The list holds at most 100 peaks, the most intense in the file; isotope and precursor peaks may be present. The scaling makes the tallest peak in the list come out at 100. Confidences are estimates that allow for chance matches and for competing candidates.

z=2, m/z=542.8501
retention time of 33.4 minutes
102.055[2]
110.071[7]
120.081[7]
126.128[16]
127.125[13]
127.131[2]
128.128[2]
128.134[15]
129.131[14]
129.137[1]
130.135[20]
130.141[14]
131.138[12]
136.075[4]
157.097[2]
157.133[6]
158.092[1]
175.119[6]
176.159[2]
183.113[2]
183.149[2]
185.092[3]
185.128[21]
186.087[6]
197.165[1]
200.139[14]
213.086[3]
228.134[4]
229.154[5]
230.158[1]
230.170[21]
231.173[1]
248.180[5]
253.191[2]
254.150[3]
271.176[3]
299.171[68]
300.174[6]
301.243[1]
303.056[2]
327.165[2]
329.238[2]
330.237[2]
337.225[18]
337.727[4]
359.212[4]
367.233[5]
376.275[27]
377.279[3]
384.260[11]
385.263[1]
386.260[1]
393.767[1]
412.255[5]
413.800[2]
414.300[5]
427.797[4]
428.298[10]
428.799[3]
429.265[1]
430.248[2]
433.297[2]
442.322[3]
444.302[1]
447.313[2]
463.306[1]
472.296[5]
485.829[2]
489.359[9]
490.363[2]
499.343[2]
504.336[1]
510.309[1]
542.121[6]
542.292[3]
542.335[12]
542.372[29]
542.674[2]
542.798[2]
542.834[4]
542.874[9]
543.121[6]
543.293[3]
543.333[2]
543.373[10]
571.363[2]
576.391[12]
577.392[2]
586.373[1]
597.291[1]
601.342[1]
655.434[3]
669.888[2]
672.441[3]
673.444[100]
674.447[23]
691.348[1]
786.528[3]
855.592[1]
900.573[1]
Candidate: LANLPSLK(tmt)
Certainty: 99%
PTMs: a TMT 6/10/11-plex tag on K8
Elemental formula: C47[13C]4H90N11[15N]O13
Monoisotopic mass: 1083.6855 Da
Intensity explained: 69%
Bond coverage: 6 of 7
Observed mass: 1083.686 Da
Order not fixed by the main ion series: L1-A2
Fragment ions: 126.13 = reporter; 127.13 = reporter; 127.13 = reporter; 128.13 = reporter; 128.13 = reporter; 129.13 = reporter; 129.14 = reporter; 130.14 = reporter; 130.14 = reporter; 131.14 = reporter; 157.10 = int. PS-CO; 157.13 = a2; 158.09 = int. AN-CO; 185.09 = int. PS; 185.13 = b2; 186.09 = int. AN; 200.14 = int. NL-CO; 228.13 = int. NL; 230.17 = tag ion; 231.17 = tag ion M+1; 271.18 = a3; 299.17 = b3; 300.17 = b3 M+1; 337.23 = y4++; 337.73 = y4++ M+1; 376.28 = y1; 377.28 = y1 M+1; 384.26 = a4; 385.26 = a4 M+1; 393.77 = y5++; 412.26 = b4; 489.36 = y2; 490.36 = y2 M+1; 576.39 = y3; 577.39 = y3 M+1; 655.43 = y4-H2O; 673.44 = y4; 674.45 = y4 M+1; 786.53 = y5; 900.57 = y6

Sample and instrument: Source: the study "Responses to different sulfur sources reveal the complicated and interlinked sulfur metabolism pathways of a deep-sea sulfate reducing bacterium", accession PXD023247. Organism: Oceanidesulfovibrio marinus. The sample: run type: fraction series; strain: CS1; material: cells. Protein cleavage by trypsin. MS/MS on Q Exactive Plus, fragmentation by HCD.